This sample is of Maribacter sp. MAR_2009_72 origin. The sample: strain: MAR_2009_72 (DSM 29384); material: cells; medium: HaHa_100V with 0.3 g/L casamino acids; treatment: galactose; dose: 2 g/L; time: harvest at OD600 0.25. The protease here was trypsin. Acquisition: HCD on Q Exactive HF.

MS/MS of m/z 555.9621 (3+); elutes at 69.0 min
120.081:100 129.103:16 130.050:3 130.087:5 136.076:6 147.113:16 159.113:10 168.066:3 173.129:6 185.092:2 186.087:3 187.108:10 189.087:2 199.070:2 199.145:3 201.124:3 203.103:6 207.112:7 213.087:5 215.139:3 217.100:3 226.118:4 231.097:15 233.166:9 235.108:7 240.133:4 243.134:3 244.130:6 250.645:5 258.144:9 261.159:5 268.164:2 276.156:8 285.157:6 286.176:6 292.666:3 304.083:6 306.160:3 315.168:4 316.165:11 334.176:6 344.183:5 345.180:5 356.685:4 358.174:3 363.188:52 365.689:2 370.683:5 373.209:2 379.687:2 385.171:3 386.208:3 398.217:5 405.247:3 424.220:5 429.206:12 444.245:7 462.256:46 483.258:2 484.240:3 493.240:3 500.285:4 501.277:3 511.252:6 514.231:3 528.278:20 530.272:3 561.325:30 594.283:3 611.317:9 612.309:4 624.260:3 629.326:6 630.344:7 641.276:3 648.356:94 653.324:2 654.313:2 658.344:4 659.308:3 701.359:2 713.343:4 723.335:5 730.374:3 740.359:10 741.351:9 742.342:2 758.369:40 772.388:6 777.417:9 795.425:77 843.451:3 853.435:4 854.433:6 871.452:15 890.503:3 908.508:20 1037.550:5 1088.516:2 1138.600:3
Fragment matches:
ion	m/z
y1 +K	147.113
y2 +E	276.156
y3 +S	363.188
y4 +V	462.256
y5 +V	561.325
y6 +S	648.356
y7 +F	795.425
y7++	398.217
y8 +L	908.508
y9 +E	1037.550
y10 +T	1138.600
b2 +DK	244.130
b3 +N	358.174
b4 +A	429.206
b5 +V	528.278
b6 +T	629.326
b6++	315.168
b7 +E	758.369
b7++	379.687
b8 +L	871.452
y1-H2O	129.103
y1-NH3	130.087
y2-H2O	258.144
y3-H2O	345.180
y4-H2O	444.245
y6-H2O	630.344
y6-NH3++	316.165
y7-H2O	777.417
y8-H2O	890.503
b2-H2O	226.118
b5-NH3	511.252
b6-H2O	611.317
b6-H2O++	306.160
b7-H2O	740.359
b7-H2O++	370.683
b8-H2O	853.435
b8-NH3	854.433
a5	500.285
a7	730.374
int SV-CO	159.113
int VT-CO	173.129
int NA	186.087
int SV	187.108
int VV	199.145
int VT	201.124
int TE-CO	203.103
int FS-CO	207.112
int TE-H2O	213.087
int EL-CO	215.139
int TE	231.097
int LF-CO	233.166
int FS	235.108
int EL	243.134
int LF	261.159
int SVV-H2O	268.164
int NAV	285.157
int SVV	286.176
int FSV	334.176
int TEL	344.183
int SVVS	373.209
immonium F	120.081
Proposed peptide: DKNAVTELFSVVSEK - confident
Precursor mass error: +1.4 ppm; Explained intensity: 86%; Cleavages seen: 13 of 14; Precursor neutral mass: 1664.864 Da; Residues the ladder does not order: D1-K2